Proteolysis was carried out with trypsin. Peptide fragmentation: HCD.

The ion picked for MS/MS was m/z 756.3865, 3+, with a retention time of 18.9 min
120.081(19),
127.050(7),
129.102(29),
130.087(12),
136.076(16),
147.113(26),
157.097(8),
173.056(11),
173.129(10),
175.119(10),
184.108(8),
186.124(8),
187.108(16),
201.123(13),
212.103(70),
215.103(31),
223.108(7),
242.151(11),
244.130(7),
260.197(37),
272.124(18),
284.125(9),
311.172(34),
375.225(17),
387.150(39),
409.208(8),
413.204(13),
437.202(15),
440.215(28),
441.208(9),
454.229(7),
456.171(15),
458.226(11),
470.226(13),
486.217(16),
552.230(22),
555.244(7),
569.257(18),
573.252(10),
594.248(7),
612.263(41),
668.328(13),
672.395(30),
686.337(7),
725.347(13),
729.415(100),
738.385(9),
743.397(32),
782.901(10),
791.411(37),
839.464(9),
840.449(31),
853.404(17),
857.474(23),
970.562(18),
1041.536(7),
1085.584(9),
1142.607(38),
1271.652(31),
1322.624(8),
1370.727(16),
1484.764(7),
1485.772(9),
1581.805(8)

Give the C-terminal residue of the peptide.
Lysine (K)

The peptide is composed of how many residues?
It has 22 residues.

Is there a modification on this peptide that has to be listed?
No, none.

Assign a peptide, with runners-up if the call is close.
  GDVDVSIPNVEGDLQGPSLDIK, probability 99%

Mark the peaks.
y1-H2O (129.102); y1-NH3 (130.087); y1 (147.113); b2 (173.056); int. SI-CO (173.129); int. PN-CO (184.108); int. VS (187.108); int. SI (201.123); int. PN (212.103); int. DV (215.103); int. LQ (242.151); a3 (244.130); y2 (260.197); b3 (272.124); int. PNV (311.172); y3 (375.225); b4 (387.150); int. PSLD (413.204); int. PNVE (440.215); a5 (458.226); b5 (486.217); b6-H2O (555.244); b6 (573.252); int. PNVEGD (612.263); b7-H2O (668.328); y6 (672.395); b7 (686.337); y7 (729.415); y15-NH3^2 (782.901); y15^2 (791.411); y8-H2O (839.464); y8-NH3 (840.449); y8 (857.474); y9 (970.562); y10 (1085.584); y11 (1142.607); y12 (1271.652); y13 (1370.727); y14 (1484.764); y14 13C (1485.772); y15 (1581.805)

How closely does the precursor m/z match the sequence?
The m/z calculates to 756.3849, so the error is +2.1 ppm.